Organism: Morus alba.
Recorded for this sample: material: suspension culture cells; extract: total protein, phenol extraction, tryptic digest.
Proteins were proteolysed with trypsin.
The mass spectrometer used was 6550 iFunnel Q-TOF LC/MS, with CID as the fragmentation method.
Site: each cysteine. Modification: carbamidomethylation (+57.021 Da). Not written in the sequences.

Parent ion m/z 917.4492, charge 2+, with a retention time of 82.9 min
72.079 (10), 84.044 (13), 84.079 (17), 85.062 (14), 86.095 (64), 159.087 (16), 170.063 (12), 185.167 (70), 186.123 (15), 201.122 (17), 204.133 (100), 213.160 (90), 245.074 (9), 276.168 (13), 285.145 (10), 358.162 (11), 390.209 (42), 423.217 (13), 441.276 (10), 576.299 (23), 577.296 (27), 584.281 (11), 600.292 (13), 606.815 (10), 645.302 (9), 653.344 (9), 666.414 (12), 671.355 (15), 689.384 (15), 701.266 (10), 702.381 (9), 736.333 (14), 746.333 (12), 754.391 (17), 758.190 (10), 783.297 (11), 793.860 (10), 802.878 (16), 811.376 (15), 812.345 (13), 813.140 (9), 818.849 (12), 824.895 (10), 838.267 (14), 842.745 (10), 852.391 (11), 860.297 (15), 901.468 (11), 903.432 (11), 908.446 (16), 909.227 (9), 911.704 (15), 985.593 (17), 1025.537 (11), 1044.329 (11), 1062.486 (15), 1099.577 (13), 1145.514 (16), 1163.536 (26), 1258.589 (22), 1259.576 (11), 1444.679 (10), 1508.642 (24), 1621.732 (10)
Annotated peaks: 72.079 immonium V, 84.044 immonium E-H2O, 84.079 immonium K-NH3, 86.095 immonium L/I, 185.167 a2, 186.123 y2-H2O, 204.133 y2, 213.160 b2, 245.074 internal DE, 358.162 internal IDE, 390.209 y3, 441.276 b4, 576.299 y4, 653.344 b6-H2O, 671.355 b6, 689.384 y5, 754.391 b7-H2O, 811.376 y13²⁺, 852.391 y14-NH3²⁺, 901.468 b8, 908.446 precursor-H2O²⁺, 1062.486 y8, 1145.514 b10, 1163.536 y9, 1258.589 b11, 1444.679 b12, 1508.642 y12, 1621.732 y13
Peptide matches:
  IVIDETTEDELWWGK	firm, 99%
Modifications: none; Elemental formula: C84H124N18O28; Calculated monoisotopic mass: 1832.8832 Da; Matched intensity: 61%; Bonds covered: 10 of 14; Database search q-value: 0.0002; Protein: phosphoenolpyruvate carboxykinase (ATP) (L484_025529, W9RZL3); Residues the ladder does not order: I1-V2, E5-T6, D9-E10, G14-K15